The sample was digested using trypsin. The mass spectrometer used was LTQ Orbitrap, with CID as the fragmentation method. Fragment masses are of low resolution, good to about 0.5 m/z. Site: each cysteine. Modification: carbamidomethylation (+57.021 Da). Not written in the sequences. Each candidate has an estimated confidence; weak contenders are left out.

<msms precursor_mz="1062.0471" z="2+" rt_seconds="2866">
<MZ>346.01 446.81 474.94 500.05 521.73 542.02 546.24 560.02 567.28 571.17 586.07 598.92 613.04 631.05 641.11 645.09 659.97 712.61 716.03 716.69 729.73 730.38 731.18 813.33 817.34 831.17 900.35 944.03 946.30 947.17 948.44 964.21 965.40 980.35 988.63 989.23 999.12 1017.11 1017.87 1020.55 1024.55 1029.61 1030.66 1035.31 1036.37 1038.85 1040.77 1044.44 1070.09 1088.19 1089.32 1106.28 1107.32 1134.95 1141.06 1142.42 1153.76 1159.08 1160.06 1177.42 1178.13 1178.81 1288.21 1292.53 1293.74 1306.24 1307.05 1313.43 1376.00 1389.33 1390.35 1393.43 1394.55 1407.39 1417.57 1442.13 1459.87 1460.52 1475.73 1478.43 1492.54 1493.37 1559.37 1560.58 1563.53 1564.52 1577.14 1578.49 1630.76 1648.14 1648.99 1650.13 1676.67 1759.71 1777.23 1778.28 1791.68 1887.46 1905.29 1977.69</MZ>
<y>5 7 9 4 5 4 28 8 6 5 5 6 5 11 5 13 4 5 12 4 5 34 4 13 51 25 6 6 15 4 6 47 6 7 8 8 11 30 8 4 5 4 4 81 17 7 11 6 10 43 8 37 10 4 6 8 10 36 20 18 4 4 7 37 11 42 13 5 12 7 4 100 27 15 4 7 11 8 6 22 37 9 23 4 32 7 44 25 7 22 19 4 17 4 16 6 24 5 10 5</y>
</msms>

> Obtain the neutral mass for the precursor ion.
The calculation (m/z − 1.00728) × 2 returns 2122.080 Da.

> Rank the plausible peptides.
* M[+15.9949]LADLAVTDAAAFTAVAEQAK [0.99]

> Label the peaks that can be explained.
- y3+, 346.01
- y4+, 474.94
- y5+, 546.24
- y6+, 645.09
- y7+, 716.03
- y8+, 817.34
- y9+, 964.21
- y10+, 1035.31
- y11+, 1106.28
- y12+, 1177.42
- y13+, 1292.53
- y14+, 1393.43
- y15+, 1492.54
- y16+, 1563.53
- y17+, 1676.67
- y18+, 1791.68
- b4+, 446.81
- b5+, 560.02
- b6+, 631.05
- b7+, 730.38
- b8+, 831.17
- b9+, 946.30
- b10+, 1017.11
- b11+, 1088.19
- b12+, 1159.08
- b13+, 1306.24
- b14+, 1407.39
- b15+, 1478.43
- b5-H2O+, 542.02
- b6-H2O+, 613.04
- b8-H2O+, 813.33
- b10-H2O+, 999.12
- b11-H2O+, 1070.09
- b14-H2O+, 1389.33
- b15-H2O+, 1460.52
- b16-H2O+, 1559.37
- b17-H2O+, 1630.76
- b18-H2O+, 1759.71
- a10+, 989.23
- y9+ M+1, 965.40
- y10+ M+1, 1036.37
- y11+ M+1, 1107.32
- b12+ M+1, 1160.06
- b13+ M+1, 1307.05
- b14-H2O+ M+1, 1390.35
- y14+ M+1, 1394.55
- y15+ M+1, 1493.37
- y16+ M+1, 1564.52